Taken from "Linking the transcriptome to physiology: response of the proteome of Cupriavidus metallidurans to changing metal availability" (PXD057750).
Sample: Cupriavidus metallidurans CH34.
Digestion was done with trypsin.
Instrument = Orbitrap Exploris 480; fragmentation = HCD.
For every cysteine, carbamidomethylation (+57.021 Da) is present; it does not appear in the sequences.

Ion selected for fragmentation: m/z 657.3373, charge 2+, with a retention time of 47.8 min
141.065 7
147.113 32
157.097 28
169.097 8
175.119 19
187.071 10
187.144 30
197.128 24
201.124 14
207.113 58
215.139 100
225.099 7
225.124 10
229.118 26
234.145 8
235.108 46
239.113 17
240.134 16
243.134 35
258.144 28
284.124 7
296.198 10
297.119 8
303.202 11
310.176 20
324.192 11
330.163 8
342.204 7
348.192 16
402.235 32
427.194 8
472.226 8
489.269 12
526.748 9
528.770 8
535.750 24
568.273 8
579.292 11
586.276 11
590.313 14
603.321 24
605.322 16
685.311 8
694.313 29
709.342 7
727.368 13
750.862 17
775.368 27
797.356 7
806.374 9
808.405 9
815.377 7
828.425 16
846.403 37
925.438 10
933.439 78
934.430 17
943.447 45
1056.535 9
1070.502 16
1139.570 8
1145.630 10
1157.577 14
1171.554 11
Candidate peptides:
  GVTIDTHTADGVK, probability 99%
Theoretical neutral mass: 1312.6623 Da; Precursor error: -1.7 ppm; Intensity explained: 24%; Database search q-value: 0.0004; Protein: Threonine synthase (thrC, Q1LLY2); Taxon: Cupriavidus metallidurans; Precursor neutral mass: 1312.660 Da; Residues the ladder does not order: G1-V2, A9-D10, G11-V12
What each peak is:
141.065 7 none
147.113 32 y1
157.097 28 b2
169.097 8 none
175.119 19 none
187.071 10 none
187.144 30 none
197.128 24 none
201.124 14 none
207.113 58 none
215.139 100 none
225.099 7 none
225.124 10 none
229.118 26 none
234.145 8 none
235.108 46 none
239.113 17 none
240.134 16 b3-H2O
243.134 35 none
258.144 28 b3
284.124 7 none
296.198 10 none
297.119 8 none
303.202 11 y3
310.176 20 none
324.192 11 none
330.163 8 internal TID
342.204 7 none
348.192 16 none
402.235 32 none
427.194 8 none
472.226 8 y9^2
489.269 12 y5
526.748 9 none
528.770 8 y10^2
535.750 24 none
568.273 8 none
579.292 11 y11^2
586.276 11 none
590.313 14 y6
603.321 24 none
605.322 16 none
685.311 8 none
694.313 29 none
709.342 7 none
727.368 13 y7
750.862 17 none
775.368 27 none
797.356 7 none
806.374 9 none
808.405 9 none
815.377 7 none
828.425 16 y8
846.403 37 none
925.438 10 y9-H2O
933.439 78 none
934.430 17 none
943.447 45 y9
1056.535 9 y10
1070.502 16 none
1139.570 8 y11-H2O
1145.630 10 none
1157.577 14 y11
1171.554 11 none